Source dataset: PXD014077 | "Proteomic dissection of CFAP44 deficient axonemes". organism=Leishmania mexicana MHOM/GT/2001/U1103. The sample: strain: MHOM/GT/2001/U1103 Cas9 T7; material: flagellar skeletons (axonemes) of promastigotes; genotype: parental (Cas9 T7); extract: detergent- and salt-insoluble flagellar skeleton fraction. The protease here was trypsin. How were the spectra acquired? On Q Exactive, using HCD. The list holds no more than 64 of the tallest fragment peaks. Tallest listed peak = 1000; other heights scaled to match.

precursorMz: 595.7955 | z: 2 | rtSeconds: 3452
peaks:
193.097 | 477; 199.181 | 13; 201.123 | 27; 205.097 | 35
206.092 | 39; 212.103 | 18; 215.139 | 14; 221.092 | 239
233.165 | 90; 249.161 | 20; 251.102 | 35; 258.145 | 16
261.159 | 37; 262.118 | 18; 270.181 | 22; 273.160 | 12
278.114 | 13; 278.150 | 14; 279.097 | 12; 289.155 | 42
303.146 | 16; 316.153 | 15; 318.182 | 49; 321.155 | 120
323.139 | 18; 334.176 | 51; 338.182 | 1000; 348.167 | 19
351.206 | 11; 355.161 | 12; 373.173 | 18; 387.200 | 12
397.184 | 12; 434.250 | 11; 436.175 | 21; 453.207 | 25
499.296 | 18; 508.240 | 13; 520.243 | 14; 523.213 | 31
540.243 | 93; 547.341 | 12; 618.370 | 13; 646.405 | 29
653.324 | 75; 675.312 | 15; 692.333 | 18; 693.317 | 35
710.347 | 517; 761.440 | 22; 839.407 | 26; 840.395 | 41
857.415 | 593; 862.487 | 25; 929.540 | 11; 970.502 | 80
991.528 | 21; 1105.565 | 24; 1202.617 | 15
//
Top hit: GYIFGLSDYR, 0.99
Calculated monoisotopic mass: 1189.5768 Da
Precursor error: -0.3 ppm
Bonds covered: 7 of 9
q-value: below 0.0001
Source protein: Mitochondrial carrier protein (LMXM_02_0670, E9AJM9)
Position in protein: 210-219
Species: Leishmania mexicana
Order not shown by the fragments: G1-Y2, Y9-R10
Assigned peaks: 193.10 = a2 | 201.12 = LS internal | 205.10 = FG internal | 221.09 = b2 | 233.17 = IF-CO internal | 251.10 = DY-CO internal | 258.15 = GLS internal | 261.16 = IF internal | 279.10 = DY internal | 316.15 = LSD internal | 318.18 = IFG internal | 321.16 = y2-NH3 | 334.18 = b3 | 338.18 = y2 | 373.17 = GLSD internal | 453.21 = y3 | 523.21 = y4-NH3 | 540.24 = y4 | 653.32 = y5 | 692.33 = y6-H2O | 693.32 = y6-NH3 | 710.35 = y6 | 839.41 = y7-H2O | 840.40 = y7-NH3 | 857.42 = y7 | 970.50 = y8